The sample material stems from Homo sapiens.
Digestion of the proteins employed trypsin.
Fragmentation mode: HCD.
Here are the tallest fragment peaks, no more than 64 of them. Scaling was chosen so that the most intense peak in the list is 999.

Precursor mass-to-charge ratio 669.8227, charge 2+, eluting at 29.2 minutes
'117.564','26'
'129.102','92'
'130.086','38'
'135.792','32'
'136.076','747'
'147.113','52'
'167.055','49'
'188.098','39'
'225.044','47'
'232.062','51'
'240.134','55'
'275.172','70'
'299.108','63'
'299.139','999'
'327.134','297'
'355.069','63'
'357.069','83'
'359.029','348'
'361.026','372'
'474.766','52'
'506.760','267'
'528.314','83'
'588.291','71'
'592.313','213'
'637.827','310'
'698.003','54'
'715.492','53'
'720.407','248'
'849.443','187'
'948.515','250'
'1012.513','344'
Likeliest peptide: YYYEKGIM(+15.99)QK
Estimated confidence: high
PTMs: oxidation on M8; Molecular formula: C62H91N13O18S; Calculated monoisotopic mass: 1337.6326 Da; Mass error: -1.3 ppm; Intensity explained: 75%; Cleavages seen: 7 of 9; Neutral mass: 1337.631 Da
What each peak is:
  129.10 y1-H2O
  130.09 y1-NH3
  136.08 imm(Y)
  147.11 y1
  275.17 y2
  299.14 a2
  327.13 b2
  506.76 y8++
  528.31 y5-CH4SO
  588.29 y9++
  592.31 y5
  637.83 prec-CH4SO++
  720.41 y6
  849.44 y7
  948.52 y8-CH4SO
  1012.51 y8